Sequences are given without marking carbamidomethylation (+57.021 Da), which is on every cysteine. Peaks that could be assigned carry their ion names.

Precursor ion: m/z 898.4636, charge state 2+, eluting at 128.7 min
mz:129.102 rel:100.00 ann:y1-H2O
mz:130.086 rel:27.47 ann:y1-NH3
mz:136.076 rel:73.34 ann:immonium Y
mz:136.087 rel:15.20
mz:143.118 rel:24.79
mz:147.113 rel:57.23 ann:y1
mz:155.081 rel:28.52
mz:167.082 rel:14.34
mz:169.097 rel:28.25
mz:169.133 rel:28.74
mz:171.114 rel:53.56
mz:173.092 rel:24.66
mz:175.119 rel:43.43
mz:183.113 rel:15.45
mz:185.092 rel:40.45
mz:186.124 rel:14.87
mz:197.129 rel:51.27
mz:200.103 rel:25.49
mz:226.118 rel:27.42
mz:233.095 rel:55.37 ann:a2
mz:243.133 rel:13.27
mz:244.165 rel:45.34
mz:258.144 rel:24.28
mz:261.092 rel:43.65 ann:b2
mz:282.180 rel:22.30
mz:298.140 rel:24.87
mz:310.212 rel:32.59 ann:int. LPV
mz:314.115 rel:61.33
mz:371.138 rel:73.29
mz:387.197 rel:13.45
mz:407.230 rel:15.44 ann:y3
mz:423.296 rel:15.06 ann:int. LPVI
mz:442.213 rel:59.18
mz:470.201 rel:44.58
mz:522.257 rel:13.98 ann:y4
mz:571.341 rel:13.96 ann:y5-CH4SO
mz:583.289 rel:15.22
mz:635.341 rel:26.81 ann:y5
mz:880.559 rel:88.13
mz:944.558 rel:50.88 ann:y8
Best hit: EMVDTYLPVILDM(ox)IK (fairly high)
PTMs: oxidation on M13
Calculated monoisotopic mass: 1794.9147 Da
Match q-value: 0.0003
From protein: Prosaposin (PSAP, A0ABI7YHN0)
Position in protein: 155-169
Taxon: Felis catus
Order taken from the database: E1-M2, V3-L7, P8-I10, M13-I14

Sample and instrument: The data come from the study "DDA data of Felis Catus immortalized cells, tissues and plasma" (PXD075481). Source species: Felis catus. Experimental condition: material: brain tissue; health: healthy. Digestion protease: trypsin. Note that the data were acquired on Q Exactive HF with HCD fragmentation.